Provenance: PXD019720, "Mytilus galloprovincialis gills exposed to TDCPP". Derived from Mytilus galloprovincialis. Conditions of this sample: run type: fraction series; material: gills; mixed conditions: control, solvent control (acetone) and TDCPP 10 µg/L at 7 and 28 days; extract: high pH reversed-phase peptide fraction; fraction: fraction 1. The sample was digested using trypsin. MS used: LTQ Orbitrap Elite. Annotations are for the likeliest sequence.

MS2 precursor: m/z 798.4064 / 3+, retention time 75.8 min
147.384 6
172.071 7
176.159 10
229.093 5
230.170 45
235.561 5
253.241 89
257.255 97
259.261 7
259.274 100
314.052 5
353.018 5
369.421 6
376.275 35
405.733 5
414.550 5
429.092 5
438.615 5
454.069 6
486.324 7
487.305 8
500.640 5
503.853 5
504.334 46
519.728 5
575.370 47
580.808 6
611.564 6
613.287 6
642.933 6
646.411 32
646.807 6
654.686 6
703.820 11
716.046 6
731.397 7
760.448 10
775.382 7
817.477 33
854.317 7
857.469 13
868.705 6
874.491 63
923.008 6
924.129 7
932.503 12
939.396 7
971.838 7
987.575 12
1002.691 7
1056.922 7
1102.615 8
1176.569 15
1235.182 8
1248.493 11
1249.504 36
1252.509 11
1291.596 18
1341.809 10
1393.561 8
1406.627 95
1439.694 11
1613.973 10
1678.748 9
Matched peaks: {"y1 +K[TMT6plex]": 376.275, "y2 +Q": 504.334, "y3 +A": 575.370, "y4 +A": 646.411, "y5 +N": 760.448, "y7 +GG": 874.491, "y8 +I": 987.575, "y9 +D": 1102.615, "b3 +[TMT6plex]-K[TMT6plex]DD": 817.477, "b4 +D": 932.503, "b6 +ED": 1176.569, "b7 +D": 1291.596, "b8 +D": 1406.627, "b8(2+)": 703.820, "y2-18": 486.324, "y2-17": 487.305, "y7-17": 857.469, "int(GN)": 172.071, "int(GGN)": 229.093, "whole tag": 230.170}
Proposed peptides: {"[TMT6plex]-K[TMT6plex]DDDEDDDIGGNAAQK[TMT6plex]": 0.99}
Modifications: a TMT 6/10/11-plex tag on the N-terminus, a TMT 6/10/11-plex tag on K1 and a TMT 6/10/11-plex tag on K16
Molecular formula: C90[13C]12H164N23[15N]3O39
Calculated mass: 2392.1963 Da
Matched intensity: 47%
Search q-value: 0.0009
Taxon: Mytilus galloprovincialis
Neutral mass: 2392.197 Da
Stretches of unproven order: K1-D3, E5-D6